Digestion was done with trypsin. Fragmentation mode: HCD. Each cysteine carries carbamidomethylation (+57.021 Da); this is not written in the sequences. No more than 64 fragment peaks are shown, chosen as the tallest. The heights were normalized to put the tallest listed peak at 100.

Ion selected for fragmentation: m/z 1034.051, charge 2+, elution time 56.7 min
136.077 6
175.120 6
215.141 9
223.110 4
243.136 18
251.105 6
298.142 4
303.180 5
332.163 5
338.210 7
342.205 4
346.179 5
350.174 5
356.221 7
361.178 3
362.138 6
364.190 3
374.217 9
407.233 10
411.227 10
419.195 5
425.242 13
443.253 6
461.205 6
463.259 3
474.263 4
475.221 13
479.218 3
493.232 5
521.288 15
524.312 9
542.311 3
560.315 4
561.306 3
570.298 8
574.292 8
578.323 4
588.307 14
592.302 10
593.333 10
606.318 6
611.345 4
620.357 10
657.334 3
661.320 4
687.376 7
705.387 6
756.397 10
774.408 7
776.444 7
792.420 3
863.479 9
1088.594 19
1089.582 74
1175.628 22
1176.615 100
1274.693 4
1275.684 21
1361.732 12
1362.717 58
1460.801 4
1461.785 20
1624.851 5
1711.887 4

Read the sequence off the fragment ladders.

Taking the precursor at m/z 1034.051 with its charge of 2+, we get a neutral mass of 2066.087 Da.

The y series is read from the C-terminus and starts from water plus a proton (19.018):
y1 175.120: +156.102 = R
y2 303.180: +128.060 = Q
y3 374.217: +71.037 = A
y4 521.288: +147.071 = F
y5 620.357: +99.069 = V
y? 776.444: +156.087 = a gap, perhaps R, or G + V
y? 863.479: +87.035 = S
y? 1089.582: +226.103 = a gap, perhaps E + P
y? 1176.615: +87.033 = S
y? 1275.684: +99.069 = V
y? 1362.717: +87.033 = S
y? 1461.785: +99.068 = V
y? 1624.851: +163.066 = Y
y? 1711.887: +87.036 = S
Delta mass, final y ion to intact peptide (MH+): 355.21 = unidentified residues

Reading the b ions from the N-terminus, with a proton (1.007) as the start:
b2 243.136: +242.129 = a gap, perhaps E + L/I, or K + N
b3 356.221: +113.085 = L/I
b4 443.253: +87.032 = S
b5 606.318: +163.065 = Y
b6 705.387: +99.069 = V
b7 792.420: +87.033 = S

Sequence with mass gaps: (242.129 Da)LSYVSVS(226.103 Da)S(156.087 Da)VFAQR. L = Leu or Ile.

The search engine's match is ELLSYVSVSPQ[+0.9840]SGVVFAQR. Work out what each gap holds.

242.129 Da is EL, whose residues add up to 242.127.
226.103 Da is PQ[+0.9840], whose residues add up to 226.095.
156.087 Da is GV, whose residues add up to 156.090.
Total: 2066.068 Da calculated, 2066.087 Da from the precursor.

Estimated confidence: confident
Peak annotations:
136.077	immonium Y
175.120	y1
215.141	a2
223.110	int(SY-CO)
243.136	b2
251.105	int(SY)
303.180	y2
332.163	int(SYV-H2O)
338.210	b3-H2O
346.179	int(LSY-H2O)
350.174	int(SYV)
356.221	b3
364.190	int(LSY)
374.217	y3
425.242	b4-H2O
443.253	b4
463.259	int(LSYV)
521.288	y4
578.323	a5
588.307	b5-H2O
606.318	b5
620.357	y5
687.376	b6-H2O
705.387	b6
774.408	b7-H2O
776.444	y7
792.420	b7
863.479	y8
1089.582	y10
1176.615	y11
1275.684	y12
1362.717	y13
1461.785	y14
1624.851	y15
1711.887	y16